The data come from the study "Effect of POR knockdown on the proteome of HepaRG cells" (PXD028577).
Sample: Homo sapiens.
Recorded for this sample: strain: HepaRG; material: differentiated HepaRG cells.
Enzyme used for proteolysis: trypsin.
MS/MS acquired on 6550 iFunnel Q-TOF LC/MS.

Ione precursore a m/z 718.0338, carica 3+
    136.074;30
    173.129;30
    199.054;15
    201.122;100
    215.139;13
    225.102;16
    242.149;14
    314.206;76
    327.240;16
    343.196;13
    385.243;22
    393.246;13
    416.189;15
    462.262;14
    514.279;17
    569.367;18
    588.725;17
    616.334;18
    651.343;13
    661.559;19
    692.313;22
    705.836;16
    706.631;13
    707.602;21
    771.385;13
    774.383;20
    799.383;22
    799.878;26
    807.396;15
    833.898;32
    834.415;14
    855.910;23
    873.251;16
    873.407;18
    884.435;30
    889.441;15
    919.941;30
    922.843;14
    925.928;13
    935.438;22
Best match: SLIAGLTIAC[Carbamidomethyl]NDYFVVHMK, 85%; else none of these, 15%
Mods: carbamidomethylation on C10
Precursor mass error: -2.8 ppm
Bond coverage: 7 of 18
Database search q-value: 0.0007
Protein match: Protein S100-A10 (S100A10, P60903)
Protein positions: 74-92
Species: Homo sapiens
Neutral mass: 2151.080 Da
Peptide ends: one end was not made by the enzyme
Annotation: [(136.07, "imm. Y"), (173.13, "a2"), (201.12, "b2"), (215.14, "internal LT"), (242.15, "internal IAG"), (314.21, "b3"), (343.20, "internal AGLT"), (385.24, "b4"), (514.28, "y4"), (692.31, "y11^2"), (799.38, "y13^2"), (799.88, "y13^2+i"), (855.91, "y14^2"), (884.44, "y15^2"), (919.94, "y16^2")]